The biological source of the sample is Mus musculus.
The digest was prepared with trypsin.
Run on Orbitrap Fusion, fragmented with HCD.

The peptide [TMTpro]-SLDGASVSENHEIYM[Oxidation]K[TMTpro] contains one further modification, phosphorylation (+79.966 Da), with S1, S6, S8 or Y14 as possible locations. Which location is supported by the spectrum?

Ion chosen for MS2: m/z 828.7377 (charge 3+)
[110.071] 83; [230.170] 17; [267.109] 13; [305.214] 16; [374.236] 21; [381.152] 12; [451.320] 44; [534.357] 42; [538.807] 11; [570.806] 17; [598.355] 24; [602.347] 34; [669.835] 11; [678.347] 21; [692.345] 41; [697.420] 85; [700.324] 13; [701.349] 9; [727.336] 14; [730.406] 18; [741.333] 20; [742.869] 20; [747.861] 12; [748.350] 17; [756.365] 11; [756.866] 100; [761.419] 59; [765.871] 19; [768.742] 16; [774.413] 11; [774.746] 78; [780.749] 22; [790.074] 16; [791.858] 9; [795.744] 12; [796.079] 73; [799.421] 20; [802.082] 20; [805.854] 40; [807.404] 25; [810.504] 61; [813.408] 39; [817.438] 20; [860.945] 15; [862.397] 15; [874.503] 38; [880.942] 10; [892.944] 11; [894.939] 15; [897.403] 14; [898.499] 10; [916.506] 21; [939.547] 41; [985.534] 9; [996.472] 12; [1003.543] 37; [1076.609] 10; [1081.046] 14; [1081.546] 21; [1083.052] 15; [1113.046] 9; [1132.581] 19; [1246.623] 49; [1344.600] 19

Placement on S1 fits b3 at 700.324 and y13²⁺ at 892.944; placement on S6 does not. Evidence: b3 at 700.324 and y13²⁺ at 892.944. Fits S1. Does not fit S8. A fit to y3 at 761.419, b12²⁺ at 805.854 and y4 at 874.503 is obtained with S1 and not with Y14. Position of the modification: S1. Written out: [TMTpro]-S[Phospho]LDGASVSENHEIYM[Oxidation]K[TMTpro].

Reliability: confident, 99%
Marked peaks: {"110.071": "immonium H", "267.109": "int(HE)", "305.214": "whole tag", "381.152": "int(ENH)", "451.320": "y1", "534.357": "y2-CH4SO", "538.807": "y6-CH4SO²⁺", "570.806": "y6²⁺", "598.355": "y2", "602.347": "b3-H3PO4", "692.345": "y8²⁺", "697.420": "y3-CH4SO", "700.324": "b3", "730.406": "b5-H3PO4", "741.333": "b11²⁺", "756.866": "b12-H3PO4²⁺", "761.419": "y3", "796.079": "parent-H3PO4³⁺", "805.854": "b12²⁺", "807.404": "parent-CH4SO³⁺", "810.504": "y4-CH4SO", "813.408": "b13-H3PO4²⁺", "817.438": "b6-H3PO4", "860.945": "y13-CH4SO²⁺", "862.397": "b13²⁺", "874.503": "y4", "892.944": "y13²⁺", "894.939": "b14-H3PO4²⁺", "897.403": "b6-H2O", "916.506": "b7-H3PO4", "939.547": "y5-CH4SO", "985.534": "y5-H2O", "996.472": "b7-H2O", "1003.543": "y5", "1076.609": "y6-CH4SO", "1132.581": "b9-H3PO4", "1246.623": "b10-H3PO4", "1344.600": "b10"}